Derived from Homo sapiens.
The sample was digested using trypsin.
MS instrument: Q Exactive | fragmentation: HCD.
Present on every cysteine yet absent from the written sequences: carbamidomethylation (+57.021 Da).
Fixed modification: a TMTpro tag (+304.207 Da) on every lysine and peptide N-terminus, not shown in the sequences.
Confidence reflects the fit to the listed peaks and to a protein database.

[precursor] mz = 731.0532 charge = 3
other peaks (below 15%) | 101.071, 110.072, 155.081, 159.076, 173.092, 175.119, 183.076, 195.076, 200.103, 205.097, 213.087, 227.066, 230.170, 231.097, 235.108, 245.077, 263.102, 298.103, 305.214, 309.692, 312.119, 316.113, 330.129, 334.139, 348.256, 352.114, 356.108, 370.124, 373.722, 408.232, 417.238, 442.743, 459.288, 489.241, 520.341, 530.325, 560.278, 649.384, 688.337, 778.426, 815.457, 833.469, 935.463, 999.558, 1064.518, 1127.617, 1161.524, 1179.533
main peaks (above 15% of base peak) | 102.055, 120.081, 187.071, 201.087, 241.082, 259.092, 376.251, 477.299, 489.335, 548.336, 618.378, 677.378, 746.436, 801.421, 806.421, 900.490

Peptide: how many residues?
It has 17 residues.

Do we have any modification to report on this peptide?
The answer is no.

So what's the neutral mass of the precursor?
Subtract 1.00728 from the m/z and multiply the result by 3: 2190.138 Da.

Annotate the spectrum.
175.119 [y1+ +R] | 489.241 [y4+ +ANE] | 560.278 [y5+ +A] | 688.337 [y6+ +Q] | 801.421 [y7+ +L] | 900.490 [y8+ +V] | 999.558 [y9+ +V] | 1127.617 [y10+ +Q] | 376.251 [b1+ +A] | 489.335 [b2+ +L] | 618.378 [b3+ +E] | 746.436 [b4+ +Q] | 833.469 [b5+ +S] | 815.457 [b5-H2O+] | 348.256 [a1+] | 101.071 [imm(Q)] | 102.055 [imm(E)] | 305.214 [intact tag]

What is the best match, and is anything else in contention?
ALEQSCAQVVLQAANER (0.99)

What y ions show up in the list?
y1, y4, y5, y6, y7, y8, y9 and y10.

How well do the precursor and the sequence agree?
The computed m/z is 731.0535; the error is therefore -0.4 ppm.

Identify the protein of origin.
Fascin (FSCN1, Q16658), residues 255 to 271.